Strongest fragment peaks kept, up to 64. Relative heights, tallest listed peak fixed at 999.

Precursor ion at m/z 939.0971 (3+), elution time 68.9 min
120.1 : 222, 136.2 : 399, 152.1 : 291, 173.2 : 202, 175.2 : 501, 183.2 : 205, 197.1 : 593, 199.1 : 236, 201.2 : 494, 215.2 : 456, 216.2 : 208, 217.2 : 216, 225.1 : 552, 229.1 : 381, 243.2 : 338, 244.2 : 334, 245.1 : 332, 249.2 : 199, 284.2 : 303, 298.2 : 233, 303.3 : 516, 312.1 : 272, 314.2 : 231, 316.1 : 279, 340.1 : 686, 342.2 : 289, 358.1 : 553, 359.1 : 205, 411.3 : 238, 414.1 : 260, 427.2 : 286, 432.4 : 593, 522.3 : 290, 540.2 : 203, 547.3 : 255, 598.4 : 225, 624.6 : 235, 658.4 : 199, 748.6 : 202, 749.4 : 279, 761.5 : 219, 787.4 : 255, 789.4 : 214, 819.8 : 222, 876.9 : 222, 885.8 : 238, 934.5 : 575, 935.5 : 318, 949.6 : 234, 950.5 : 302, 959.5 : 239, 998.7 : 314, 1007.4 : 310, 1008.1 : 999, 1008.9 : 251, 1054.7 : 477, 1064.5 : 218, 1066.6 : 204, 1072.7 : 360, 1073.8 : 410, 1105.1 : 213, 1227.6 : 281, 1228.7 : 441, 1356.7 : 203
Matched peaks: 120.1 (F immonium) | 136.2 (Y immonium) | 175.2 (y1) | 215.2 (a2) | 225.1 (b2-H2O) | 243.2 (b2) | 303.3 (y2) | 358.1 (b3) | 432.4 (y3) | 540.2 (b5-H2O) | 547.3 (y4) | 749.4 (y6) | 885.8 (y14++) | 949.6 (y8) | 1007.4 (y16++) | 1064.5 (y9) | 1227.6 (y10) | 1356.7 (y11)
What it could be:
- ELDISIMPFFEHEYDSLSDDEKR | 0.99
Modifications: none | Formula: C124H183N29O44S | Calculated monoisotopic mass: 2814.2694 Da | Precursor mass error: +0.0 ppm | Explained intensity: 31% | Bond coverage: 13 of 22 | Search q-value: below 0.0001 | Source protein: FAD assembly factor SdhE (sdhE, P64561) | Organism: Escherichia coli | Precursor neutral mass: 2814.269 Da

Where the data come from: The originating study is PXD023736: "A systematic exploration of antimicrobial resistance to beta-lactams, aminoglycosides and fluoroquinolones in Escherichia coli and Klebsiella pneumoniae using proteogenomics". The biological material was derived from Escherichia coli. Sample details: material: cell pellet; medium: Mueller-Hinton II broth; time: overnight culture. Proteins were subjected to digestion with trypsin. The measurements used Orbitrap Fusion Lumos as the mass spectrometer and HCD for fragmentation. The fragment scans are low resolution (about ±0.5 m/z).